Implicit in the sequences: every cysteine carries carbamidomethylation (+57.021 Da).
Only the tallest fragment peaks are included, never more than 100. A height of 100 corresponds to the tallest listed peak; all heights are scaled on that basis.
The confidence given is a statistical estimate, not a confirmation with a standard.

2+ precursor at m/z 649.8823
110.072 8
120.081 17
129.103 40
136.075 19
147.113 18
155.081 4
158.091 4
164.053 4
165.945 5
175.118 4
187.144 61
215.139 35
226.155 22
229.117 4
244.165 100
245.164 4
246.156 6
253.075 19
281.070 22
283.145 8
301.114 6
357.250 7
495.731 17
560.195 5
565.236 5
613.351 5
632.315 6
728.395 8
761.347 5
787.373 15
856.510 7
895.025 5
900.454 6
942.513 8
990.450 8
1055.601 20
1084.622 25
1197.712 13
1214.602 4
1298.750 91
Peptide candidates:
- TLLDKEIEIPK (confidence 99%)
Elemental formula: C59H103N13O19
Calculated mass: 1297.7493 Da
Mass error: +0.6 ppm
Share of listed intensity explained: 67%
Source protein: Reticulon-like protein (NEMVEDRAFT_v1g139520, A7SZV0)
Measured neutral mass: 1297.750 Da
Fragment matches:
147.113	y1+
244.165	y2+
357.250	y3+
856.510	y7+
1084.622	y9+
1197.712	y10+
215.139	b2+
942.513	b8+
1055.601	b9+
129.103	y1-H2O+
226.155	y2-H2O+
187.144	a2+
1298.750	prec+
229.117	internal-LD

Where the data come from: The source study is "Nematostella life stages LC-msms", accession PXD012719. Organism of origin: Nematostella vectensis. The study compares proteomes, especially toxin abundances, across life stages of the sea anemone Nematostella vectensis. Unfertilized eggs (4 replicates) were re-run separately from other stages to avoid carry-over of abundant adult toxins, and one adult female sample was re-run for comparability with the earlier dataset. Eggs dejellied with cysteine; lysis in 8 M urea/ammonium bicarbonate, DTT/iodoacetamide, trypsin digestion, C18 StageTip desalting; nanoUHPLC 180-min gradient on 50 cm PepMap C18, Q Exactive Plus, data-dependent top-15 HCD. The protease used was trypsin. The software merged each recognised isotope cluster into one peak at charge 1.